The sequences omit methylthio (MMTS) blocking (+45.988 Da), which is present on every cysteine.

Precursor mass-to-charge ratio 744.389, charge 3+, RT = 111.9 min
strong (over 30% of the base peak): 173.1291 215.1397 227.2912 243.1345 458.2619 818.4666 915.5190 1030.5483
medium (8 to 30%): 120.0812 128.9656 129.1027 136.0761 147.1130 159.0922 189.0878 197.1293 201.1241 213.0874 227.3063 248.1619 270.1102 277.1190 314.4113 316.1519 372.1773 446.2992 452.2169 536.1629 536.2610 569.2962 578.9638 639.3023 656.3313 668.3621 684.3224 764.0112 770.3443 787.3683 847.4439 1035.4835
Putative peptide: LEELGNMLTSLDPGDSIVVTK
Confidence in the match: 0.99
Modified residues: none
Theoretical neutral mass: 2230.1403 Da
Bond coverage: 10 of 20
Observed mass: 2230.145 Da
Fragment assignments:
  915.5190 y9
  458.2619 y9^2
  243.1345 b2
  818.4666 y8
  1030.5483 y10
  173.1291 int SL-CO
  215.1397 a2
  787.3683 b7
  372.1773 b3
  201.1241 int SL
  656.3313 b6
  189.0878 int TS
  569.2962 int PGDSIV
  316.1519 int SLD
  446.2992 y4
  248.1619 y2
  147.1130 y1
  639.3023 b6-NH3
  129.1027 y1-H2O
  770.3443 b7-NH3
  270.1102 int DPG
  213.0874 int DP

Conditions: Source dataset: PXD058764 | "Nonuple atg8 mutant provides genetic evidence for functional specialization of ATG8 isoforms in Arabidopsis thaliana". The sample was obtained from Arabidopsis thaliana. Conditions of this sample: strain: Col-0; material: seedlings, 7-day-old; extract: streptavidin pull-down of biotinylated proteins, on-bead trypsin digest. Protease for the digest: trypsin. Spectra from Orbitrap Exploris 480, fragmentation method HCD.